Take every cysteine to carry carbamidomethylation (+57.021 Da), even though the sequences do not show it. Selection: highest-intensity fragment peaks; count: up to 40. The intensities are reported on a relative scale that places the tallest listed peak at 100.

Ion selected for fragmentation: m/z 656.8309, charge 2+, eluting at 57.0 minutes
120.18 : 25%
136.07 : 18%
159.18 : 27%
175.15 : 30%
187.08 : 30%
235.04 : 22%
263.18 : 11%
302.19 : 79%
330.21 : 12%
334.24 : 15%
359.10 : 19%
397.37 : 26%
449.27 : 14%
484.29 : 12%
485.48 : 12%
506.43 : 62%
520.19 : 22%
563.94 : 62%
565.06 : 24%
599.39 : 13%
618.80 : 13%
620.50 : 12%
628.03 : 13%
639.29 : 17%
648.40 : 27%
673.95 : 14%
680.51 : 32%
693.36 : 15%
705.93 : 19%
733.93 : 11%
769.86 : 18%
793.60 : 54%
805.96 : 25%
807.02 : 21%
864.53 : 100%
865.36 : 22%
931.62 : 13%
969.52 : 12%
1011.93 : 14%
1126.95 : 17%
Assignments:
175.15 y1
680.51 y5
793.60 y6
397.37 y6^2+
864.53 y7
506.43 y8^2+
563.94 y9^2+
599.39 y10^2+
187.08 b2
302.19 b3
449.27 b4
520.19 b5
159.18 a2
120.18 immonium F
136.07 immonium Y
865.36 y7 13C
Suggested sequence: DADFALDYVKR (prob. 99%)
Formula: C59H89N15O19 | Calculated mass: 1311.6459 Da | Error: +1.0 ppm | Precursor neutral mass: 1311.647 Da

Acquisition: The biological source of the sample is Methylorubrum extorquens PA1. enzyme=trypsin. Note that the data were acquired on Orbitrap Fusion with HCD fragmentation. Fragment masses are of low resolution, good to about 0.5 m/z.